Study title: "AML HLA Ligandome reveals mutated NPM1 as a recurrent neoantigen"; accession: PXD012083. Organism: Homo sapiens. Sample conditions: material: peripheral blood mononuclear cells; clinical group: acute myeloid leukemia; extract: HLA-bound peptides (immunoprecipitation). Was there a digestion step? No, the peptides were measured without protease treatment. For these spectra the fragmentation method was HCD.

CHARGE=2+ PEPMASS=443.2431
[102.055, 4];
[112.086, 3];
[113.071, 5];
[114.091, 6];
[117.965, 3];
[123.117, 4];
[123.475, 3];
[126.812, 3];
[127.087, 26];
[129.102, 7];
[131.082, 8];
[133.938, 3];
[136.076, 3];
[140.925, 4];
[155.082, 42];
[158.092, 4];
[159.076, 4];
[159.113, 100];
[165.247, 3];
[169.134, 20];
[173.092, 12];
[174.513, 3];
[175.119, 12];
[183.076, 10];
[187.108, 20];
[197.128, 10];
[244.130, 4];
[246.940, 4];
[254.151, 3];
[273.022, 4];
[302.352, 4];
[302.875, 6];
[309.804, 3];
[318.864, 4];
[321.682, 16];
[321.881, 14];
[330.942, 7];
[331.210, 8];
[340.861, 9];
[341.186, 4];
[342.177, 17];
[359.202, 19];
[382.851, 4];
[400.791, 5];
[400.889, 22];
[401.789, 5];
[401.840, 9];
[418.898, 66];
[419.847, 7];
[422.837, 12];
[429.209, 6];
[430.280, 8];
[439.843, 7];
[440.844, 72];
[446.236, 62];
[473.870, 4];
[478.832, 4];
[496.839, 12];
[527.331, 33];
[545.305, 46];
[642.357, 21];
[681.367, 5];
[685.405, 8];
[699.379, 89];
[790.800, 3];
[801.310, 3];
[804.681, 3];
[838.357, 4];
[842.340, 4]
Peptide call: SVGPVSPSR (99%)
PTMs: none
Error: +0.1 ppm
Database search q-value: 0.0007
Order not fixed by the main ion series: S1-V2, P7-S8
Interpreted peaks: 175.119 is y(1)+, 359.202 is y(3)+, 446.236 is y(4)+, 545.305 is y(5)+, 642.357 is y(6)+, 321.682 is y(6)++, 699.379 is y(7)+, 187.108 is b(2)+, 244.130 is b(3)+, 341.186 is b(4)+, 158.092 is y(1)-NH3+, 342.177 is y(3)-NH3+, 429.209 is y(4)-NH3+, 681.367 is y(7)-H2O+, 159.113 is a(2)+, 127.087 is internal GP-CO, 155.082 is internal GP, 169.134 is internal PV-CO, 197.128 is internal PV, 254.151 is internal VGP, 112.086 is Imm-R-NH3